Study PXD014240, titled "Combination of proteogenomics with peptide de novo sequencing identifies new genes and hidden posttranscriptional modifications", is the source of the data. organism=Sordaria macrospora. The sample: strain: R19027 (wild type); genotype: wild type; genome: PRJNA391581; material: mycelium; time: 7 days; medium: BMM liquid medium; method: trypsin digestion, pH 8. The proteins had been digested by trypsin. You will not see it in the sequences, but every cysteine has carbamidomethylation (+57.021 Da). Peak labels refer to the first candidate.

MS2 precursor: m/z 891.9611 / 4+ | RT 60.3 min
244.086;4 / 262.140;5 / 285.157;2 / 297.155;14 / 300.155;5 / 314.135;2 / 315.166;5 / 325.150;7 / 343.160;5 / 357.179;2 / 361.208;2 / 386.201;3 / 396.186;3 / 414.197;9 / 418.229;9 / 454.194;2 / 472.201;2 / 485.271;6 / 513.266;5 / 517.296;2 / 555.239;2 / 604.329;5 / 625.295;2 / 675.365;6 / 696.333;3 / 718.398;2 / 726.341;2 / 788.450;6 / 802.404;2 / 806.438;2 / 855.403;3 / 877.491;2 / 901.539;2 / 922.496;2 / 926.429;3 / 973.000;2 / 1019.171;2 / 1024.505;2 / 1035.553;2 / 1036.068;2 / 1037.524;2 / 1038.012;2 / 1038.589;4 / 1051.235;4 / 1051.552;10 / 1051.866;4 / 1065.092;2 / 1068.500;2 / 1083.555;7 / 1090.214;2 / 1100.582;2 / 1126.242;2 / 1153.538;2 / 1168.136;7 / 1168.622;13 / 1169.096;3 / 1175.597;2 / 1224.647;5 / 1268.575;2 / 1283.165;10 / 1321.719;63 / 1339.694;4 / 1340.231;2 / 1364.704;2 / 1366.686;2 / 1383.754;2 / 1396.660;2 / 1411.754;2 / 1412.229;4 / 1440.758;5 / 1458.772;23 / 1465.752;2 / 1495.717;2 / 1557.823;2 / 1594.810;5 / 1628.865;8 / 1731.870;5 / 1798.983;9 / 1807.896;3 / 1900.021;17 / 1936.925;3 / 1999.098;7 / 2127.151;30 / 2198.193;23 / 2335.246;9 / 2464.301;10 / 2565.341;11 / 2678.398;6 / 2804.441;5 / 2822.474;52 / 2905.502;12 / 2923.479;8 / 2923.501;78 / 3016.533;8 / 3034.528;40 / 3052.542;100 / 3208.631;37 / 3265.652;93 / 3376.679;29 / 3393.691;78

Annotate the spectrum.
262.140 (y2), 361.208 (y3), 418.229 (y4), 517.296 (y5), 604.329 (y6), 675.365 (y7), 788.450 (y8), 901.539 (y9), 1038.589 (y10), 1224.647 (y12), 1321.719 (y13), 1458.772 (y14), 1557.823 (y15), 1628.865 (y16), 1798.983 (y18), 1900.021 (y19), 1999.098 (y20), 1035.553 (y21(2+)), 2127.151 (y22), 2198.193 (y23), 2335.246 (y24), 1168.136 (y24(2+)), 2464.301 (y25), 2565.341 (y26), 1283.165 (y26(2+)), 2678.398 (y27), 1339.694 (y27(2+)), 922.496 (y28(3+)), 2822.474 (y29), 1411.754 (y29(2+)), 2923.501 (y30), 3052.542 (y31), 1051.235 (y32(3+)), 3208.631 (y33), 3265.652 (y34), 300.155 (b3), 357.179 (b4), 414.197 (b5), 513.266 (b6), 1495.717 (b16), 1936.925 (b21), 1440.758 (y14-18), 806.438 (y16-17(2+)), 2804.441 (y29-18), 2905.502 (y30-18), 3034.528 (y31-18), 3376.679 (y35-18), 396.186 (b5-18), 386.201 (a5), 485.271 (a6), 315.166 (int ASVG), 343.160 (int VEGG)

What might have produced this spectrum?
AVEGGVETGSITEHAGAVTGLAVHPGEHILASVGVDK - firm, 99%

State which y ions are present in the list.
y2, y3, y4, y5, y6, y7, y8, y9, y10, y12, y13, y14, y15, y16, y18, y19, y20, y21, y22, y23, y24, y25, y26, y27, y28, y29, y30, y31, y32, y33 and y34.

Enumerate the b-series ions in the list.
b3, b4, b5, b6, b16 and b21.

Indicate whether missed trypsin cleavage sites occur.
No missed sites.

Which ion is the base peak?
The identity of the m/z 3052.542 peak is y31: the last 31 residues (ETGSITEHAGAVTGLAVHPGEHILASVGVDK), charge 1+.